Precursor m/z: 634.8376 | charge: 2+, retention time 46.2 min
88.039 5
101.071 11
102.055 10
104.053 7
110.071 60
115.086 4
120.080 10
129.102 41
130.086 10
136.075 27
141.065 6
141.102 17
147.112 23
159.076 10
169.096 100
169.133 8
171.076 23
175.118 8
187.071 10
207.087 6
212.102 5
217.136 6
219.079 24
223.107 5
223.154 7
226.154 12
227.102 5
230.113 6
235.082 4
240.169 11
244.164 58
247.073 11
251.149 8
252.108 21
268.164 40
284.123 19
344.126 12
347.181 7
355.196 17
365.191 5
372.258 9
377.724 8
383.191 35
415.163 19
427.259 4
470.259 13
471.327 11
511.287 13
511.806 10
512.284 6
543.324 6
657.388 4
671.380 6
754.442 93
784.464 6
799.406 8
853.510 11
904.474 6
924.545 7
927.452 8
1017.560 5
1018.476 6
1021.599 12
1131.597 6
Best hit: HNIASLYPEPK
Reliability: highly likely
Modified residues: none
Chemical formula: C58H89N15O17
Matched intensity: 34%
Backbone bonds with an ion: 6 of 10
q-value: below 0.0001
From protein: Malic enzyme (ME3, A0A671V5N0)
Residues: 570-580
Taxon: Sparus aurata
Order not fixed by the main ion series: A4-Y7, P8-E9
Annotated peaks:
102.055 → immonium E
110.071 → immonium H
129.102 → y1-H2O
130.086 → y1-NH3
136.075 → immonium Y
147.112 → y1
226.154 → y2-H2O
235.082 → b2-NH3
244.164 → y2
252.108 → b2
347.181 → b3-H2O
355.196 → y3-H2O
365.191 → b3
470.259 → y4
799.406 → b7
904.474 → y8
1017.560 → y9
1131.597 → y10
Probably co-isolated: DMPAVPADVKPK (2+, m/z 634.34): b2 247.073, b3 344.126, y3 372.258, b4 415.163, y4 471.327, y6 657.388, y7 754.442, y8 853.510, y9 924.545, y10 1021.599

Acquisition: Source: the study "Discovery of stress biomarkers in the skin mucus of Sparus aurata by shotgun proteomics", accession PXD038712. Source species: Sparus aurata. Sample conditions: material: skin mucus; treatment: hypoxia. Protein digestion was performed with trypsin. MS used: Q Exactive.